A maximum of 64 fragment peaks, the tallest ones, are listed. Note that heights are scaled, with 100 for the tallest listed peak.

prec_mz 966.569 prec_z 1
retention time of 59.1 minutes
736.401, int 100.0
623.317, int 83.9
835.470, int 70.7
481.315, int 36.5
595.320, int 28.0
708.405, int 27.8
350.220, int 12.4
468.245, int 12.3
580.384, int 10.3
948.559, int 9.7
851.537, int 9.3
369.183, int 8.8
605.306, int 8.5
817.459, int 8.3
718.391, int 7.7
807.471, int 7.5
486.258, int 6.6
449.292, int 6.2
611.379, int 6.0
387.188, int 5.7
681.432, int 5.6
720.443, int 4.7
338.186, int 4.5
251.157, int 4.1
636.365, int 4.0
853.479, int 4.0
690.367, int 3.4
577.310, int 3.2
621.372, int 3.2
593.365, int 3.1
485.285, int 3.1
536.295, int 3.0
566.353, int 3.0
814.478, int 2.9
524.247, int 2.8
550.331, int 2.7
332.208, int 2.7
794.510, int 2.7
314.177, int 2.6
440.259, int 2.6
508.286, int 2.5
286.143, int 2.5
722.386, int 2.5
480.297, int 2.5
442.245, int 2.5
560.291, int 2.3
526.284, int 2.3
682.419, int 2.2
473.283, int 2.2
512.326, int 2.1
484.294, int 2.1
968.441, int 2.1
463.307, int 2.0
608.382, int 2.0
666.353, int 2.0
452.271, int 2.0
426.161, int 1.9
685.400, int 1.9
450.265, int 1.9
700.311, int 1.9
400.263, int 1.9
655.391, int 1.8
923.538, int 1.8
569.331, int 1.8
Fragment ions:
286.143 → b3
338.186 → int. TVH
350.220 → int. VHL
387.188 → b4
449.292 → int. VHLV
463.307 → y4-H2O
468.245 → b5-H2O
481.315 → y4
486.258 → b5
580.384 → y5
595.320 → a6
605.306 → b6-H2O
623.317 → b6
681.432 → y6
708.405 → a7
718.391 → b7-H2O
736.401 → b7
794.510 → y7
807.471 → a8
817.459 → b8-H2O
835.470 → b8
851.537 → y8
948.559 → precursor-H2O
Proposed sequence: DGLTVHLVI
Confidence: firm
Modified residues: none | Calculated mass: 965.5546 Da | Explained intensity: 80% | Bonds covered: 8 of 8 | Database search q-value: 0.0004 | Stretches of unproven order: none

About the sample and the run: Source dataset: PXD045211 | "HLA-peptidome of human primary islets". Organism of origin: Homo sapiens. Conditions of this sample: material: pancreatic islets; clinical group: non-diabetic donor; treatment: none (untreated); extract: HLA class I-bound peptides (W6/32 immunoprecipitation). A protease was not used on the sample before the peptides were measured. Measurements were performed with timsTOF SCP as the instrument.